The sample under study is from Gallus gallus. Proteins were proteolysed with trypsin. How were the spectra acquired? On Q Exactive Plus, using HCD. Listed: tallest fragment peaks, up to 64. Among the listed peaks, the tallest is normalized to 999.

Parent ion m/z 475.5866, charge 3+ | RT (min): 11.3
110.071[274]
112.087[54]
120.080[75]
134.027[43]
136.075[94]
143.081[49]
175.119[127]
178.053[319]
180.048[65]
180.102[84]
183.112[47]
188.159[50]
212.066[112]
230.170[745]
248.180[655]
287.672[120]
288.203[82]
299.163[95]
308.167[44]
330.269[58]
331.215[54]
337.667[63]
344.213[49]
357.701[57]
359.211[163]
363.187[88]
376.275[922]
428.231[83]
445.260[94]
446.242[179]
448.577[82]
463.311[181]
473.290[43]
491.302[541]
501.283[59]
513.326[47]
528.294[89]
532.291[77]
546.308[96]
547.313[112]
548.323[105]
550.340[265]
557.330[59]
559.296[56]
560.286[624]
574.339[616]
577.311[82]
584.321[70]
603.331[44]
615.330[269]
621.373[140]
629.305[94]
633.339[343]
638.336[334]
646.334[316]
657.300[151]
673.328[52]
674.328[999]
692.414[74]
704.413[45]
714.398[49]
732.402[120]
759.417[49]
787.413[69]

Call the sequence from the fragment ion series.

The uncharged mass of the precursor at m/z 475.5866 (3+) is 1423.738 Da.

The y series is read from the C-terminus and starts from water plus a proton (19.018):
y1 376.275: +357.257 = K(+229.16)
y2 491.302: +115.027 = D
y3 638.336: +147.034 = M(+15.99)
The whole peptide (MH+) lies 786.41 above the last y ion, matching residues not identified by this step

Beginning at a proton (1.007), read the b ions from the N-terminus:
b1 359.211: +358.204 = E with the terminal +229.16
b2 446.242: +87.031 = S
b3 560.286: +114.044 = N
b4 674.328: +114.042 = N
b5 787.413: +113.085 = L/I
Last b -> MH+ - H2O (whole peptide): 619.32 = residues not identified by this step

The match is the peptide [TMT6plex]-ESNNIM[Oxidation]DK[TMT6plex]. Its calculated mass is 1423.738 Da. The steps do not tell L from I, so the letters chosen there are not shown by the ladders.

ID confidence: confident
Assignments:
| m/z | ion |
|---|---|
| 230.170 | intact tag |
| 331.215 | a1 |
| 359.211 | b1 |
| 376.275 | y1 |
| 428.231 | b2-H2O |
| 446.242 | b2 |
| 473.290 | y2-H2O |
| 491.302 | y2 |
| 532.291 | a3 |
| 560.286 | b3 |
| 574.339 | y3-CH4SO |
| 638.336 | y3 |
| 646.334 | a4 |
| 657.300 | b4-NH3 |
| 674.328 | b4 |
| 759.417 | a5 |
| 787.413 | b5 |